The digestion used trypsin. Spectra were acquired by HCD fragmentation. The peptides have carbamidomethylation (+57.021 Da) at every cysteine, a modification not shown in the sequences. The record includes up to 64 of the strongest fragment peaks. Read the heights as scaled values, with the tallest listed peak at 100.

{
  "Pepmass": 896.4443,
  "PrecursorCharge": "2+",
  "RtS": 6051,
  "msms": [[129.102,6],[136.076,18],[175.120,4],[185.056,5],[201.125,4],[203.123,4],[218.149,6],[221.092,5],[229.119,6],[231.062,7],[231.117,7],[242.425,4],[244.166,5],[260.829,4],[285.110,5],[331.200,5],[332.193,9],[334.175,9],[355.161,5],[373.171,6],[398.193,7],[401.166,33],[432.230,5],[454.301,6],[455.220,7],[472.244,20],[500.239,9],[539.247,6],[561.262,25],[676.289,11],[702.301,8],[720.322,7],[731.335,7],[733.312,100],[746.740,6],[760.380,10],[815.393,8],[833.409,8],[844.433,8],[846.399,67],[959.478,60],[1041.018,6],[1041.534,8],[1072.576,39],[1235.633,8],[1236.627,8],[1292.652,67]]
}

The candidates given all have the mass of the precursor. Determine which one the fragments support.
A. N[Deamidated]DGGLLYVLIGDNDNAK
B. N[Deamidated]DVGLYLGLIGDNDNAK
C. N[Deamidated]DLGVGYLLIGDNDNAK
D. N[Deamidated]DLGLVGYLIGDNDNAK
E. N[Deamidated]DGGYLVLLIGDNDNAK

It is C, N[Deamidated]DLGVGYLLIGDNDNAK.

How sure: 0.99
Peak annotations:
mz,ion
218.149,y2
332.193,y3
561.262,y5
676.289,y6
733.312,y7
846.399,y8
959.478,y9
1072.576,y10
1235.633,y11
1292.652,y12
231.062,b2
401.166,b4
500.239,b5
720.322,b7
833.409,b8
129.102,y1-H2O
201.125,y2-NH3
539.247,b6-H2O
702.301,b7-H2O
815.393,b8-H2O
373.171,a4
472.244,a5
221.092,int(GY)
229.119,int(DL)
334.175,int(GYL)
136.076,Y immonium
1236.627,y11 isotope